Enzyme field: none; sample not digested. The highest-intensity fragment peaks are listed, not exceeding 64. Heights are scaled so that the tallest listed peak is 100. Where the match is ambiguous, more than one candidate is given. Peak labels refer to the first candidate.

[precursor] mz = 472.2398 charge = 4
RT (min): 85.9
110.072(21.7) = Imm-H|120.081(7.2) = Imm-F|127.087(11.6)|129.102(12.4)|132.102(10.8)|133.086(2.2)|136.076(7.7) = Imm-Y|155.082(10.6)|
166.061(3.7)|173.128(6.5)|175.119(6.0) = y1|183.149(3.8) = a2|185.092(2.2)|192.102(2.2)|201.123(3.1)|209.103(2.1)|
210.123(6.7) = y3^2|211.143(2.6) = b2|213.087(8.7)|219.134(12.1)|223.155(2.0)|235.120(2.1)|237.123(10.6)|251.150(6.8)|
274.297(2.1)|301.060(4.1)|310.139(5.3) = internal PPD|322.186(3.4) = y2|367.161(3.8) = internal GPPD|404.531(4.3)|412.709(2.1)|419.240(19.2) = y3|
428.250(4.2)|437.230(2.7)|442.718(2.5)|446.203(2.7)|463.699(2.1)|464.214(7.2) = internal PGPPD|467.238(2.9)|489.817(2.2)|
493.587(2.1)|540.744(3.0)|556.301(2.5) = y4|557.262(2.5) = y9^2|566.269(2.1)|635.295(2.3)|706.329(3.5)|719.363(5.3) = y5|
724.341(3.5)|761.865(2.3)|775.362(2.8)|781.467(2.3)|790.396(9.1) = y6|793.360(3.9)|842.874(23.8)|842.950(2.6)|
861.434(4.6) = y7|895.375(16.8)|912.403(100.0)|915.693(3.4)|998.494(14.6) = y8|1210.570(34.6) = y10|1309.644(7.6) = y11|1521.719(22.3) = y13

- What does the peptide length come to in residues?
  A total of 17 residues.

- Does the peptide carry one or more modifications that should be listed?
  The answer is no.

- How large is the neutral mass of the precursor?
  1884.930 Da, found by subtracting 1.00728 from the m/z and multiplying the difference by 4.

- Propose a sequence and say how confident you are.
  1) LPGPPDVPDHAAYHPFR	0.99

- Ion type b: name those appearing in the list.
  b2.